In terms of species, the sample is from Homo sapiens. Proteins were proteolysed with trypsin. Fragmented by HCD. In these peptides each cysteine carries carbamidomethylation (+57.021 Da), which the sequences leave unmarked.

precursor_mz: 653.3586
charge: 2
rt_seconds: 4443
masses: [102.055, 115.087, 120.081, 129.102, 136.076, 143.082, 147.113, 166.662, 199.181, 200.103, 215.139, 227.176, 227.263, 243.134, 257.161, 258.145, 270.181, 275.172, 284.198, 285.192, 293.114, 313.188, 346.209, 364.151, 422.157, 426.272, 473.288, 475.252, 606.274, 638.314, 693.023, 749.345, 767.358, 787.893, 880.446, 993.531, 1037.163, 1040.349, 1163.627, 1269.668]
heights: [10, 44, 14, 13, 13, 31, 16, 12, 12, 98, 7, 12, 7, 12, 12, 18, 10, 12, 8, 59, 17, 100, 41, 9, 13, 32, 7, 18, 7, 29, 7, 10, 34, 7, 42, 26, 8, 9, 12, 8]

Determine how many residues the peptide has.
Peptide length = 11 residues.

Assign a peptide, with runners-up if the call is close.
[+43.0058]-VGLLLEYEAQK
Match confidence: 0.99

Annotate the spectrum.
147.11 y1, 275.17 y2, 346.21 y3, 475.25 y4, 638.31 y5, 767.36 y6, 880.45 y7, 993.53 y8, 1163.63 y10, 143.08 b1, 200.10 b2, 313.19 b3, 426.27 b4, 129.10 y1-H2O, 257.16 y2-H2O, 258.15 y2-NH3, 749.35 y6-H2O, 115.09 a1, 285.19 a3, 199.18 int. LL-CO, 215.14 int. LE-CO, 227.18 int. LL, 243.13 int. LE, 284.20 int. GLL, 293.11 int. EY, 364.15 int. YEA, 422.16 int. EYE, 102.06 imm(E), 136.08 imm(Y)

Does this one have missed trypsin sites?
No.

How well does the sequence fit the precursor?
Calculation gives m/z 653.3561, hence an error of +3.8 ppm.

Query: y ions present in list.
y1, y2, y3, y4, y5, y6, y7, y8 and y10.